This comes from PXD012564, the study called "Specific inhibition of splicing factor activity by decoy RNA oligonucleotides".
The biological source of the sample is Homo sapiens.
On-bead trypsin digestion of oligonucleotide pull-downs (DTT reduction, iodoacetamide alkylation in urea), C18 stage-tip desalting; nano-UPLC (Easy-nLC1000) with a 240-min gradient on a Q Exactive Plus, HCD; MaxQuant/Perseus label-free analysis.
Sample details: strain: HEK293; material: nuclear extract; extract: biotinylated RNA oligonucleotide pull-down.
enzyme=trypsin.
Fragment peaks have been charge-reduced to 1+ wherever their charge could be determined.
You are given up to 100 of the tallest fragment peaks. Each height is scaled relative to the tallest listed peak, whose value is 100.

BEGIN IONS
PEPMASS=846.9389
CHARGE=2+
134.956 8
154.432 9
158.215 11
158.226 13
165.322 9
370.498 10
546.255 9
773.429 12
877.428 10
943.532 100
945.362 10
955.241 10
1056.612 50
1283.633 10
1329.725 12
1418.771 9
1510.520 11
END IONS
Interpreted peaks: 773.429: y7, 943.532: y9 +GL, 1056.612: y10 +L, 1329.725: y12 +C(+57.02)L
Top hit: SFEC(+57.02)LLGLNSNIGIR
Confidence in the match: 0.90
Modifications: carbamidomethylation on C4
Monoisotopic mass: 1691.8665 Da
Precursor error: -1.9 ppm
Bond coverage: 4 of 14
Organism: Homo sapiens
Neutral mass: 1691.863 Da
Order not fixed by the main ion series: S1-E3, C4-L5, G7-L8, N9-R15